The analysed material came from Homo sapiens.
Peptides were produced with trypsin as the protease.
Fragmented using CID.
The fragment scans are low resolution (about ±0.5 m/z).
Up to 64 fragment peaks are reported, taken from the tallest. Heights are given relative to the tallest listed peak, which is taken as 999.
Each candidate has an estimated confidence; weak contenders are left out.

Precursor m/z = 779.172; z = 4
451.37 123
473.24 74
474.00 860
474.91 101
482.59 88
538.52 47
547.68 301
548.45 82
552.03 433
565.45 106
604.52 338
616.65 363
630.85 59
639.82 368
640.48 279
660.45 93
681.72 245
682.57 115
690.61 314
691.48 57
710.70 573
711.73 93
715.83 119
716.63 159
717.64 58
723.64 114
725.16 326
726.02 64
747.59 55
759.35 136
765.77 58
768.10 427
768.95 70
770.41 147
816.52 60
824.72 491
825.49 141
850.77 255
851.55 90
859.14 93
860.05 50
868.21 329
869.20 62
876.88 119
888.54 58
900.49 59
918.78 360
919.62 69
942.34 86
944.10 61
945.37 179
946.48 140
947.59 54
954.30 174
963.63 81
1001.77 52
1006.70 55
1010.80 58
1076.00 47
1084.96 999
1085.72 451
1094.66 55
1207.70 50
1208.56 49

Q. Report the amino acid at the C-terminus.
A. Lysine (K).

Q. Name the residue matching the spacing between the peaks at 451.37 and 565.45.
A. The residue mass of asparagine (N) is 114.04, which matches the gap of 114.08.

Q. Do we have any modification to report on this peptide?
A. Yes. What should be reported: a TMTpro tag on the N-terminus and a TMTpro tag on K23.

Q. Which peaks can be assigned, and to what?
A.
| m/z | ion |
|---|---|
| 451.37 | y1 |
| 565.45 | y2 |
| 474.00 | y6^2 |
| 552.03 | y7^2 |
| 616.65 | y8^2 |
| 710.70 | y10^2 |
| 768.10 | y11^2 |
| 824.72 | y12^2 |
| 868.21 | y13^2 |
| 918.78 | y14^2 |
| 954.30 | y15^2 |
| 1010.80 | y16^2 |
| 660.45 | b3 |
| 747.59 | b4 |
| 963.63 | b6 |
| 1094.66 | b7 |
| 1207.70 | b8 |
| 876.88 | b14^2 |
| 942.34 | b15^2 |
| 1006.70 | b16^2 |
| 1084.96 | b17^2 |
| 859.14 | y13-H2O^2 |
| 816.52 | b5-H2O |
| 725.16 | b11-H2O^2 |

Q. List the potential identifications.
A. [+304.2071]-EIISSEMLATSIDGMERPGNLNK[+304.2071]
Match confidence: 99%

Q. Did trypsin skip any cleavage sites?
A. Missed sites: 0.

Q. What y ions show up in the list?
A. y1, y2, y6, y7, y8, y10, y11, y12, y13, y14, y15 and y16.